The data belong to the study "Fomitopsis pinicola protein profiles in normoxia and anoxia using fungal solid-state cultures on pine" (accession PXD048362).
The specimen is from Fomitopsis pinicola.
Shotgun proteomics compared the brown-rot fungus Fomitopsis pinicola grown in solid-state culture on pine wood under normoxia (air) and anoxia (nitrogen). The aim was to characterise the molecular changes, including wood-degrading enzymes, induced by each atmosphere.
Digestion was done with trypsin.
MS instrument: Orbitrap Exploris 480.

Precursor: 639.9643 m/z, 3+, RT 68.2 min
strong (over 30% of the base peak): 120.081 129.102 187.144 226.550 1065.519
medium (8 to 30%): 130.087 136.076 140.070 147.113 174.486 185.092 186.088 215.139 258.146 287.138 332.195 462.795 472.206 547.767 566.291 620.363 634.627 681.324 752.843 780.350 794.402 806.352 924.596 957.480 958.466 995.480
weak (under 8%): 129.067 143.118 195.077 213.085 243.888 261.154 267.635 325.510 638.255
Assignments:
  147.113 y1
  332.195 y3
  566.291 y5
  681.324 y6
  794.402 y7
  957.480 y8
  547.767 y9++
  287.138 b3
  129.102 y1-H2O
  130.087 y1-NH3
  258.146 y2-NH3
  213.085 b2-NH3
  806.352 b7-H2O
  472.206 b8-H2O++
  120.081 imm F
  136.076 imm Y
Candidates, best first:
#1 QTGQFFDHYIDSFGQK | 0.99
Modifications: none | Chemical formula: C88H120N22O27 | Monoisotopic mass: 1916.8693 Da | Share of listed intensity explained: 36% | Bond coverage: 8 of 15 | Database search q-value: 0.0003 | Source protein: Protein kinase domain-containing protein (FOMPIDRAFT_1112907, S8EIJ1) | Location: 342-357 | Residues whose order the peaks leave open: Q1-G3, Q4-D7, S12-F13, G14-Q15